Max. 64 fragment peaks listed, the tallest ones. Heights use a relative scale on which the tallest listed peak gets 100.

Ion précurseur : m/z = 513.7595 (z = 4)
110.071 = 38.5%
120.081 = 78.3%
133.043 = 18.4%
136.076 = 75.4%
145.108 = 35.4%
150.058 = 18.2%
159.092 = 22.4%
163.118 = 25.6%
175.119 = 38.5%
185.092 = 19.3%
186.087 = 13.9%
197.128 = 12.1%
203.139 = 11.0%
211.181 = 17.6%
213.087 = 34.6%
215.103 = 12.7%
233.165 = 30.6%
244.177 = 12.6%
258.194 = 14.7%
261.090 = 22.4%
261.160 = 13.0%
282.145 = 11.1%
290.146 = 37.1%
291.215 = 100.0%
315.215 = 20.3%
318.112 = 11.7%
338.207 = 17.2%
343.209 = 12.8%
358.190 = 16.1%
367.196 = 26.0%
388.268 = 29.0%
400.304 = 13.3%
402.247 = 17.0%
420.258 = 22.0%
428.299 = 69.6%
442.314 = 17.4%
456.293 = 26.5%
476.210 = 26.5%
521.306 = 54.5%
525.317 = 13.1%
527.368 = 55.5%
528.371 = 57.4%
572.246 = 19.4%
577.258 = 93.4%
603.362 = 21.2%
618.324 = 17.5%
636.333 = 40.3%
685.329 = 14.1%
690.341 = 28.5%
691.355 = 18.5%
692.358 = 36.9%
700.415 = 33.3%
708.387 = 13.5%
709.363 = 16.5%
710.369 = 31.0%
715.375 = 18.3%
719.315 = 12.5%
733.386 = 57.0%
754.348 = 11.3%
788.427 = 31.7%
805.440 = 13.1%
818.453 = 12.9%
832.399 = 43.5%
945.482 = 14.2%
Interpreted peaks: y1 +K(itraq4) at 291.215 | y2 +E at 420.258 | y3 +T at 521.306 | y4 +D at 636.333 | y5 +P at 733.386 | y5^2+ at 367.196 | b2 +LF at 261.160 | b7 at 832.399 | b8 +I at 945.482 | y2-18 at 402.247 | y4-18 at 618.324 | y5-18 at 715.375 | y5-18^2+ at 358.190 | a2 at 233.165 | imm H at 110.071 | imm F at 120.081 | imm C(cam) at 133.043 | intact tag at 145.108
Matches:
* LFTFHADIC(cam)TLPDTEK(itraq4), near certain, 99%
Mods: carbamidomethylation on C9 and an iTRAQ 4-plex tag on K16 | Formula: C90[13C]3H142N21[15N]O28S | Bond coverage: 8 of 15 | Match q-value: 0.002 | Source protein: Albumin (ALB, P02769) | Neutral mass: 2051.009 Da

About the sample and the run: Species: Mus musculus. Sample details: material: sperm; itraq mix: Cmtm4 knockout and wild type. Digestion protease: trypsin. Data acquired on Q Exactive.